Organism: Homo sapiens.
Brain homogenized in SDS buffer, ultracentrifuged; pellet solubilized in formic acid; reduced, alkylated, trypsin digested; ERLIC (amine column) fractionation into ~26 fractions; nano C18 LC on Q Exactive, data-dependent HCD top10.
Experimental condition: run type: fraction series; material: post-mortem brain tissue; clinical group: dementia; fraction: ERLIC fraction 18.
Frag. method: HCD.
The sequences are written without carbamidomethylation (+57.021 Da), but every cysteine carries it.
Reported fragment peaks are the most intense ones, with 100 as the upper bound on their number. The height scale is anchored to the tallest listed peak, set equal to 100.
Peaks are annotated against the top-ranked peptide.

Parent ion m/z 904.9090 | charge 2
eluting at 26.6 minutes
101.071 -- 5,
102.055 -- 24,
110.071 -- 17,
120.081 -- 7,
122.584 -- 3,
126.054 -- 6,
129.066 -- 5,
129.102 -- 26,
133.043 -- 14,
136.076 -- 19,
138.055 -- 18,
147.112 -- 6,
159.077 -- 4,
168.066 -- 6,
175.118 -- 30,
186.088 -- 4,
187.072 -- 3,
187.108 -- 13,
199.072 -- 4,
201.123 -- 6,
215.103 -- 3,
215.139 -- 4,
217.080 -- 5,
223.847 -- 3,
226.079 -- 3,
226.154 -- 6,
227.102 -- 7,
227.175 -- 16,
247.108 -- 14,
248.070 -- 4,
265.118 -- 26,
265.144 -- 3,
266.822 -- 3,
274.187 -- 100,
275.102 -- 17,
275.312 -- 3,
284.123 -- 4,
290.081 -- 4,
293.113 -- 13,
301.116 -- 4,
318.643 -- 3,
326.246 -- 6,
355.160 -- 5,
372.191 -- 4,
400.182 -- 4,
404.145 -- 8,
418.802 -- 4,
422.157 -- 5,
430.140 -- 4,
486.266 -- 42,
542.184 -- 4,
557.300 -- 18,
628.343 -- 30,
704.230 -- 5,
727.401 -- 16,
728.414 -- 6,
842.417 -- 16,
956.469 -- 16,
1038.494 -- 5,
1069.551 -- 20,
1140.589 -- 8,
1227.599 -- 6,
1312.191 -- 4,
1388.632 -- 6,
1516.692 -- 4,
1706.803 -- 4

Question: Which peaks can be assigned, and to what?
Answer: a1 (102.055), Imm-C(cam) (133.043), Imm-Y (136.076), internal-SA (159.077), y1 (175.118), internal-DV-CO (187.108), internal-DV (215.103), internal-CS (248.070), a2 (265.118), y2 (274.187), b2-H2O (275.102), internal-APD (284.123), internal-EC (290.081), b2 (293.113), internal-AAPD (355.160), y3-NH3 (372.191), internal-NDVA (400.182), b3-H2O (404.145), b3 (422.157), y4 (486.266), y5 (557.300), y6 (628.343), y7 (727.401), y8 (842.417), y9 (956.469), y10 (1069.551), y11 (1140.589), y14 (1516.692)

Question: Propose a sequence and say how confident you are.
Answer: EYECSALNDVAAPDVR
P(correct): 99%

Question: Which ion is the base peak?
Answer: m/z 274.187 is labelled y2, which refers to the last 2 residues (VR), charge 1+.

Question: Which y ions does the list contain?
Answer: y1, y2, y4, y5, y6, y7, y8, y9, y10, y11 and y14.

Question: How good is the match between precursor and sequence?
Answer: Calculated m/z 904.9096 implies an error of -0.7 ppm.